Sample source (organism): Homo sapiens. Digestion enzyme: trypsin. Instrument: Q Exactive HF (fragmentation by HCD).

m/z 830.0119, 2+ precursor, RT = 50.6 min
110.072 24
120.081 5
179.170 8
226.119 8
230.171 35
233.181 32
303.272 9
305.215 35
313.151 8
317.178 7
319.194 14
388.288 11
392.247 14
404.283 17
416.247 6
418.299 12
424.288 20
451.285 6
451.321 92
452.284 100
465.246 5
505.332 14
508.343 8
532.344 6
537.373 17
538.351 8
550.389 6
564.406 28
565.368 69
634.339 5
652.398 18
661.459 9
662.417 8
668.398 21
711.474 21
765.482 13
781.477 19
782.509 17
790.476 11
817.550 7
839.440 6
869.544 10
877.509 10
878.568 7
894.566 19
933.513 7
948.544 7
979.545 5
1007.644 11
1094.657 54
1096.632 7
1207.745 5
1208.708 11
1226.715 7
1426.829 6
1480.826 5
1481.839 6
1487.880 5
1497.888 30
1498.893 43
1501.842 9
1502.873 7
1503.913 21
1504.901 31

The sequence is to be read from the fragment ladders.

The neutral mass is 1658.009 Da for the 2+ precursor at m/z 830.0119.

In the y series, reading runs from the C-terminus and begins at water plus a proton (19.018):
y1 451.321: +432.303 = K(+304.21)
y2 564.406: +113.085 = L/I
y3 711.474: +147.068 = F
y4 782.509: +71.035 = A
y5 869.544: +87.035 = S
y7 1094.657: +225.113 = a gap, perhaps P + Q
y8 1207.745: +113.088 = L/I
What remains between the final y ion and the whole peptide (MH+)? 451.27 = F with the terminal +304.21

b series (read from the N-terminus; start 1.007, a proton):
b1 452.284: +451.277 = F with the terminal +304.21
b2 565.368: +113.084 = L/I
b3 662.417: +97.049 = P
b4 790.476: +128.059 = Q
b5 877.509: +87.033 = S
b6 948.544: +71.035 = A
b8 1208.708: +260.164 = a gap, perhaps F + L/I
Gap from the last b ion to MH+ - H2O: 432.30 = K(+304.21)

We match the spectrum to (+304.21)-FLPQSAFLK(+304.21), calculated mass 1658.005 Da. The mass differences alone cannot distinguish L from I.

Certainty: secure
Fragment annotation:
120.081,immonium F
226.119,int. PQ
305.215,whole tag
313.151,int. PQS
424.288,a1
451.321,y1
452.284,b1
537.373,a2
564.406,y2
565.368,b2
662.417,b3
711.474,y3
765.482,y4-17
782.509,y4
790.476,b4
869.544,y5
877.509,b5
948.544,b6
1094.657,y7
1207.745,y8
1208.708,b8